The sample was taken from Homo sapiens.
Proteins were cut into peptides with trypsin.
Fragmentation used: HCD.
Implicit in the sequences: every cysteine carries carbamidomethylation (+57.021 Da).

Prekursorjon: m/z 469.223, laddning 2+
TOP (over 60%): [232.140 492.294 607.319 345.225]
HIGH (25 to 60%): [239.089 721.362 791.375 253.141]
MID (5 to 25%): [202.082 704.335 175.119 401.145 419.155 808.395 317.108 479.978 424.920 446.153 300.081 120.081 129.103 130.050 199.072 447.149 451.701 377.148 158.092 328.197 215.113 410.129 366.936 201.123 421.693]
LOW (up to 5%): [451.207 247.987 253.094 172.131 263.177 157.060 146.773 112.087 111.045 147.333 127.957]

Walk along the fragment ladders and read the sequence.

The precursor, m/z 469.223 with charge state 2+, has neutral mass 936.431 Da.

y series (read from the C-terminus; start 19.018, water plus a proton):
y1 175.119: +156.101 = R
y2 232.140: +57.021 = G
y3 345.225: +113.085 = L/I
y4 492.294: +147.069 = F
y5 607.319: +115.025 = D
y6 721.362: +114.043 = N
y7 808.395: +87.033 = S
Final y -> MH+: 129.04 = perhaps E

b series, read from the N-terminus, starting from a proton (1.007):
b1 130.050: +129.043 = perhaps E
b ion 446.153: +316.103 = a gap, not read here

Together the steps give (129.043 Da)SNDFLGR, with each open stretch written as its mass. L is written for L/I.

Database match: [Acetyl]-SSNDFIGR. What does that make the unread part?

129.043 = [Acetyl]-S (calculated 129.043)
Peptide mass: 936.430 Da (calculated).

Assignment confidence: 99%
Identified fragments: 112.087 imm(R-NH3) | 120.081 imm(F) | 130.050 b1 | 158.092 y1-NH3 | 175.119 y1 | 199.072 b2-H2O | 202.082 SN internal | 215.113 y2-NH3 | 232.140 y2 | 317.108 SND internal | 328.197 y3-NH3 | 345.225 y3 | 377.148 NDF internal | 446.153 b4 | 492.294 y4 | 607.319 y5 | 704.335 y6-NH3 | 721.362 y6 | 791.375 y7-NH3 | 808.395 y7